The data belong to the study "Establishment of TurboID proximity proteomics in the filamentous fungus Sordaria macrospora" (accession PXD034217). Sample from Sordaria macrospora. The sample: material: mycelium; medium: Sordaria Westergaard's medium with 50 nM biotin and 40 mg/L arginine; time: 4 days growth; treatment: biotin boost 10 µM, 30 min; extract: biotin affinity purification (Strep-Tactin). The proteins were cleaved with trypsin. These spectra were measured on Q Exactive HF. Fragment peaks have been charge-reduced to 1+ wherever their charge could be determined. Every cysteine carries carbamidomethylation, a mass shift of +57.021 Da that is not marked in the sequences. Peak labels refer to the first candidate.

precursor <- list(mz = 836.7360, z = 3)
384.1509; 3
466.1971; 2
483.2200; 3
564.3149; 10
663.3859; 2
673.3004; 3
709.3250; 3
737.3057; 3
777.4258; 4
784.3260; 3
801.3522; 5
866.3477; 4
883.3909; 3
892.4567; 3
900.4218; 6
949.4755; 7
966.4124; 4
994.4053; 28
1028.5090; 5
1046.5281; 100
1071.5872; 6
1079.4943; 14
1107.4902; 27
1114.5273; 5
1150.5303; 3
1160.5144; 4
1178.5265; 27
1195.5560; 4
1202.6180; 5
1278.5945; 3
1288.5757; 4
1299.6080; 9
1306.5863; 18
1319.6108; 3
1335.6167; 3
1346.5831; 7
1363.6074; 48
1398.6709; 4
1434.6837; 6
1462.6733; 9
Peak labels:
564.3149 → y5
663.3859 → y6
777.4258 → y7
892.4567 → y8
949.4755 → y9
1046.5281 → y10
1202.6180 → y12
737.3057 → b6
866.3477 → b7
994.4053 → b8
1107.4902 → b9
1178.5265 → b10
1306.5863 → b11
1363.6074 → b12
1462.6733 → b13
1028.5090 → y10-H2O
1114.5273 → b10-CH4SO
1160.5144 → b10-H2O
1288.5757 → b11-H2O
1299.6080 → b12-CH4SO
1346.5831 → b12-NH3
673.3004 → b12-H2O++
1398.6709 → b13-CH4SO
966.4124 → a8
1079.4943 → a9
1150.5303 → a10
1278.5945 → a11
1335.6167 → a12
1434.6837 → a13
384.1509 → internal PGDN
483.2200 → internal PGDNV
Candidate peptides:
1) SVEM[Oxidation]HHEQLAQGVPGDNVGFNVK | near certain
Formula: C107H166N32O36S; Calculated mass: 2507.1863 Da; Mass error: -0.1 ppm; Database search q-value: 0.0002; Source protein: Elongation factor 1-alpha (TEF, Q09069); Protein positions: 290-312; Measured neutral mass: 2507.186 Da; Residues the ladder does not order: S1-H6, G19-K23